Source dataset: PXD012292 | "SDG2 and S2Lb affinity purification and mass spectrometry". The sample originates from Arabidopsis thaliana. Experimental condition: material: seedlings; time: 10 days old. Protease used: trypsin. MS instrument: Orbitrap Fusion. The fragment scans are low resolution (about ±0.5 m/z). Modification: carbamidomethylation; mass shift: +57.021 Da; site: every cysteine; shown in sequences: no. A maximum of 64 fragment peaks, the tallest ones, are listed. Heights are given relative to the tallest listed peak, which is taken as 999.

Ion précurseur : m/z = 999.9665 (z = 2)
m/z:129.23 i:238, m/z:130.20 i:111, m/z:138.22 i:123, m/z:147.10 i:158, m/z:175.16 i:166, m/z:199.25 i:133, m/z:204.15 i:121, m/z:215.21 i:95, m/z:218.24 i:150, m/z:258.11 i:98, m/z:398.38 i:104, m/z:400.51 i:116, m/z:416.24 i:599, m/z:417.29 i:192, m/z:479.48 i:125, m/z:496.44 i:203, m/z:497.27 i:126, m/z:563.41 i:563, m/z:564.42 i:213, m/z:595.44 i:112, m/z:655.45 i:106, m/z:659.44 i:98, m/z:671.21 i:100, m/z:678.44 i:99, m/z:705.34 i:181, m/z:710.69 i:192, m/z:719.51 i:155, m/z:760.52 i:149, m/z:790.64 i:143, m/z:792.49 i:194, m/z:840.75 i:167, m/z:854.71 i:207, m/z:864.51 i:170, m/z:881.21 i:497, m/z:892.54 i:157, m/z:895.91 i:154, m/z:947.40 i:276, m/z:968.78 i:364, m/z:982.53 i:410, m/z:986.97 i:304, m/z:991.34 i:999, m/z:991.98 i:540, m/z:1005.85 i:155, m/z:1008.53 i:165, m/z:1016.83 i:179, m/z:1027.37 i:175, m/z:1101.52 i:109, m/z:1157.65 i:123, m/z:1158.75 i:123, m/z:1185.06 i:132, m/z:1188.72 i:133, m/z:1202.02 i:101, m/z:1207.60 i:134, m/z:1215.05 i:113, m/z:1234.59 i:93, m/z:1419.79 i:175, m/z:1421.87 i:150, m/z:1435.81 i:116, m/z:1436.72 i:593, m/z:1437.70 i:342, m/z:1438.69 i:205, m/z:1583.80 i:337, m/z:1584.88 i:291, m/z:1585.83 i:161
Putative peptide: FRDECESLGLNDFPTAK (99%)
Molecular formula: C86H131N23O30S; Monoisotopic mass: 1997.9153 Da; Precursor mass error: +1.6 ppm; Explained intensity: 39%; Bond coverage: 6 of 16; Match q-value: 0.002; Precursor neutral mass: 1997.918 Da
Interpreted peaks: y1-H2O+ (129.23) | y1+ (147.10) | y2+ (218.24) | y4-H2O+ (398.38) | y4+ (416.24) | y4+ M+1 (417.29) | y5+ (563.41) | y5+ M+1 (564.42) | y6+ (678.44) | y7+ (792.49) | prec-H2O++ (991.34) | b10+ (1207.60) | b12+ (1436.72) | b12+ M+1 (1437.70) | b13+ (1583.80) | b13+ M+1 (1584.88)